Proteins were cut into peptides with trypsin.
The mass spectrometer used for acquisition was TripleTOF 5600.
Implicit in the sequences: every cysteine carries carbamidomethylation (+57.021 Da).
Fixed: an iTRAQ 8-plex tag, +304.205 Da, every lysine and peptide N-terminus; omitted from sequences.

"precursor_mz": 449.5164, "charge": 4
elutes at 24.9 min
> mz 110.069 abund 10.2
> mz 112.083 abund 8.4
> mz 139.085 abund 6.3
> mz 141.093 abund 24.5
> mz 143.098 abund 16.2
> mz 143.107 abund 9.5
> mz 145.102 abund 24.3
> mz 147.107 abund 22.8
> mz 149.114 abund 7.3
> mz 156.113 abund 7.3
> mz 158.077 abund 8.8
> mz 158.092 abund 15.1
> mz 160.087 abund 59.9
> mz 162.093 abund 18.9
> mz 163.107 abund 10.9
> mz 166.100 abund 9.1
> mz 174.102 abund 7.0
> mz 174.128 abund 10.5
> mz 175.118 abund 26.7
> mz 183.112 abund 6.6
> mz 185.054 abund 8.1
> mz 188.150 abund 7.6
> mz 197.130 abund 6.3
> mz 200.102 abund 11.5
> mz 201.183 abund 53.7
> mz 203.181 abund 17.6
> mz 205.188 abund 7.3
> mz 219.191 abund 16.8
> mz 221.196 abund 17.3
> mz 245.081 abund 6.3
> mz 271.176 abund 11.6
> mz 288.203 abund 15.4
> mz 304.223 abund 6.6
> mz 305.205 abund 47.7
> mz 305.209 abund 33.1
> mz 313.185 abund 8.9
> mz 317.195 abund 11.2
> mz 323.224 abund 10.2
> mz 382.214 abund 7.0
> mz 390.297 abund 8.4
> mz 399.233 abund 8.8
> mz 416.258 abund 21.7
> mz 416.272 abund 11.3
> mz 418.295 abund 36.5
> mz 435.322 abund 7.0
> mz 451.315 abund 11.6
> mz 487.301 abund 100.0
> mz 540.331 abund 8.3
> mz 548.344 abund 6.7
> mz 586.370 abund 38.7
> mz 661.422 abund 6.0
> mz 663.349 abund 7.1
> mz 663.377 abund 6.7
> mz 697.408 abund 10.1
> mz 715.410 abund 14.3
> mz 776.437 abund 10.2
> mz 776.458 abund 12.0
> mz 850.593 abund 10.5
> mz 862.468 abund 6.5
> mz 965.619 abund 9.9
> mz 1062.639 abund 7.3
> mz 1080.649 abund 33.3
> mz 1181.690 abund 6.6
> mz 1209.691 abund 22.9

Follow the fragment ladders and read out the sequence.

Precursor (4+) at m/z 449.5164: neutral mass 1794.036 Da.

Take water plus a proton (19.018) as the start and read the y series from the C-terminus:
y1 175.118: +156.100 = R
y2 288.203: +113.085 = L/I
y3 416.258: +128.055 = Q
y4 487.301: +71.043 = A
y5 586.370: +99.069 = V
y6 715.410: +129.040 = E
MH+ - last y ion: 1079.63 = a gap that this step does not resolve

b ions: N-terminus first, starting mass one proton (1.007):
b1 418.295: +417.288 = L/I with the terminal +304.21
b2 850.593: +432.298 = K(+304.21)
b3 965.619: +115.026 = D
b4 1080.649: +115.030 = D
b5 1209.691: +129.042 = E

The peptide assignment is LKDDEVAQLR, for which the calculated mass is 1794.046 Da. The ladders do not distinguish L from I.

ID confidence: confident
Fragment ions: 158.092 is y1-NH3, 175.118 is y1, 271.176 is y2-NH3, 288.203 is y2, 313.185 is internal AQL, 390.297 is a1, 399.233 is y3-NH3, 416.258 is y3, 418.295 is b1, 487.301 is y4, 586.370 is y5, 697.408 is y6-H2O, 715.410 is y6, 850.593 is b2, 965.619 is b3, 1062.639 is b4-H2O, 1080.649 is b4, 1181.690 is a5, 1209.691 is b5